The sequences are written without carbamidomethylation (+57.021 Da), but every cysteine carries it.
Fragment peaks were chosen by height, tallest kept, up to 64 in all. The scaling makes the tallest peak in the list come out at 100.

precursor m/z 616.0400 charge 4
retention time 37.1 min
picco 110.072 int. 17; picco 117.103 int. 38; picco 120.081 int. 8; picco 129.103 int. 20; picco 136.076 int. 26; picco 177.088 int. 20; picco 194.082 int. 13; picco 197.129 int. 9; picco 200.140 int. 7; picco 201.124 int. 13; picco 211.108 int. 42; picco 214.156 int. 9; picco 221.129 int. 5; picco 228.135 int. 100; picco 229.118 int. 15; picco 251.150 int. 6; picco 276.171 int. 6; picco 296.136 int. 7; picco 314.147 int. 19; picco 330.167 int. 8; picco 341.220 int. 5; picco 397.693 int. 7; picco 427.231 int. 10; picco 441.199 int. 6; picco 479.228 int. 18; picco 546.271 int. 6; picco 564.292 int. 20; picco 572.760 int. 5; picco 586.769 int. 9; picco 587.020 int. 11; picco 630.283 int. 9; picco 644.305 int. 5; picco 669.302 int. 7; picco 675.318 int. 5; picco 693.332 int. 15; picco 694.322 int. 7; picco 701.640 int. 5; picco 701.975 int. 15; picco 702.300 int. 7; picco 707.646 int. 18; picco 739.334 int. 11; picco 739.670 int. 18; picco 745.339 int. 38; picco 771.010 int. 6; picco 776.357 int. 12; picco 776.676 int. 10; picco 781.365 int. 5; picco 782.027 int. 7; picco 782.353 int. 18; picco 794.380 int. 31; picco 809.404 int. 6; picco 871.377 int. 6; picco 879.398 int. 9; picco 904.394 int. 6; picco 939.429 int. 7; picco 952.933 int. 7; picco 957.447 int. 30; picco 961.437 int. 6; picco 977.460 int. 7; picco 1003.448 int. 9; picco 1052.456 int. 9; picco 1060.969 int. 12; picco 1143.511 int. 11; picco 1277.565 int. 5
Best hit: VQIDTFKENENGEYTEHLHSA - 99%
Modified residues: none; Explained intensity: 65%; Taxon: Homo sapiens; Order not shown by the fragments: V1-Q2, K7-N11, G12-E13, S20-A21
Assignments:
picco 110.072 int. 17 imm H; picco 117.103 int. 38 ?; picco 120.081 int. 8 imm F; picco 129.103 int. 20 ?; picco 136.076 int. 26 imm Y; picco 177.088 int. 20 y2+; picco 194.082 int. 13 ?; picco 197.129 int. 9 ?; picco 200.140 int. 7 a2+; picco 201.124 int. 13 internal ID-CO; picco 211.108 int. 42 b2-NH3+; picco 214.156 int. 9 ?; picco 221.129 int. 5 ?; picco 228.135 int. 100 b2+; picco 229.118 int. 15 internal ID; picco 251.150 int. 6 internal HL; picco 276.171 int. 6 internal FK; picco 296.136 int. 7 y3-H2O+; picco 314.147 int. 19 y3+; picco 330.167 int. 8 internal IDT; picco 341.220 int. 5 b3+; picco 397.693 int. 7 y7++; picco 427.231 int. 10 y4+; picco 441.199 int. 6 ?; picco 479.228 int. 18 y8++; picco 546.271 int. 6 ?; picco 564.292 int. 20 y5+; picco 572.760 int. 5 ?; picco 586.769 int. 9 ?; picco 587.020 int. 11 ?; picco 630.283 int. 9 ?; picco 644.305 int. 5 ?; picco 669.302 int. 7 y17+++; picco 675.318 int. 5 y6-H2O+; picco 693.332 int. 15 y6+; picco 694.322 int. 7 ?; picco 701.640 int. 5 ?; picco 701.975 int. 15 ?; picco 702.300 int. 7 ?; picco 707.646 int. 18 y18+++; picco 739.334 int. 11 ?; picco 739.670 int. 18 ?; picco 745.339 int. 38 y19+++; picco 771.010 int. 6 ?; picco 776.357 int. 12 ?; picco 776.676 int. 10 ?; picco 781.365 int. 5 ?; picco 782.027 int. 7 ?; picco 782.353 int. 18 ?; picco 794.380 int. 31 y7+; picco 809.404 int. 6 ?; picco 871.377 int. 6 ?; picco 879.398 int. 9 y15++; picco 904.394 int. 6 ?; picco 939.429 int. 7 y8-H2O+; picco 952.933 int. 7 y16++; picco 957.447 int. 30 y8+; picco 961.437 int. 6 ?; picco 977.460 int. 7 ?; picco 1003.448 int. 9 y17++; picco 1052.456 int. 9 y18-NH3++; picco 1060.969 int. 12 y18++; picco 1143.511 int. 11 y10+; picco 1277.565 int. 5 ?

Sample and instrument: Organism: Homo sapiens. Peptide fragmentation: HCD.